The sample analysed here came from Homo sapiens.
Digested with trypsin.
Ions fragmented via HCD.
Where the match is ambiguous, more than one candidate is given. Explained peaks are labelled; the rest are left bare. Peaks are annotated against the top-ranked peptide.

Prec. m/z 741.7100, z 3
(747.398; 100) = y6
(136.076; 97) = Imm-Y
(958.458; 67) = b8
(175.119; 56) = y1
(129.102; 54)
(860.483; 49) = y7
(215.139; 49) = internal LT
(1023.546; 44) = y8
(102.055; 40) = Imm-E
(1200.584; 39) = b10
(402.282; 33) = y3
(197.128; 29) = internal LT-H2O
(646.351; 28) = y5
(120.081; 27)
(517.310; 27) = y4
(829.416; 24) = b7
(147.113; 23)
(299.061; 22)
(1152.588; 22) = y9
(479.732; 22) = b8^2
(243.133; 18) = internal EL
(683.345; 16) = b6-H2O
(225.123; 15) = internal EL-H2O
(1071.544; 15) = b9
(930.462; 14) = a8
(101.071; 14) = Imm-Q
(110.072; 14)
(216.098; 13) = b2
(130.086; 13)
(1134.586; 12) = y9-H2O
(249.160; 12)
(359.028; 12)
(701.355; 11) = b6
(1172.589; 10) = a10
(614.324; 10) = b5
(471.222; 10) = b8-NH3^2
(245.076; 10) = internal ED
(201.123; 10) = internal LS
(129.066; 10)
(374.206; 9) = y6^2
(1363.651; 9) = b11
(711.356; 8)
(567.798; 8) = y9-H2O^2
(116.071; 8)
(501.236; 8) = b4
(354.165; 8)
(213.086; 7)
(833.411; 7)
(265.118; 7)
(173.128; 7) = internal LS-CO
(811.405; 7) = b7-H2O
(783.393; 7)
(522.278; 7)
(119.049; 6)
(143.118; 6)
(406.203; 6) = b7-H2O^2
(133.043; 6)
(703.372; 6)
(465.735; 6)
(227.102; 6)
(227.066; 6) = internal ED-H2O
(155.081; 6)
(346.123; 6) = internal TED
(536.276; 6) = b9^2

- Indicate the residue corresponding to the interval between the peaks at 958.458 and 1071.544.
  Gap: 113.086 | Match: leucine or isoleucine (L/I) | Residue mass: 113.084

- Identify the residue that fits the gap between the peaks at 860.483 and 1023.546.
  Difference 163.063, in line with tyrosine (Y) (residue mass 163.063).

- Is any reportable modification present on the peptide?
  No modification to report.

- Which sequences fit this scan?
  TNERLSQELEYLTEDVKR
Confidence: 0.90
Other possibilities: none

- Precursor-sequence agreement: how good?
  m/z calculated: 741.7132. Resulting error: -4.4 ppm.

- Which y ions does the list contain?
  y1, y3, y4, y5, y6, y7, y8 and y9.

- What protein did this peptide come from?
  Nucleoprotein TPR (TPR, P12270), residues 130 to 147.

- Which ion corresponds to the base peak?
  Identity of m/z 747.398: y6 - the last 6 residues (TEDVKR), charge 1+.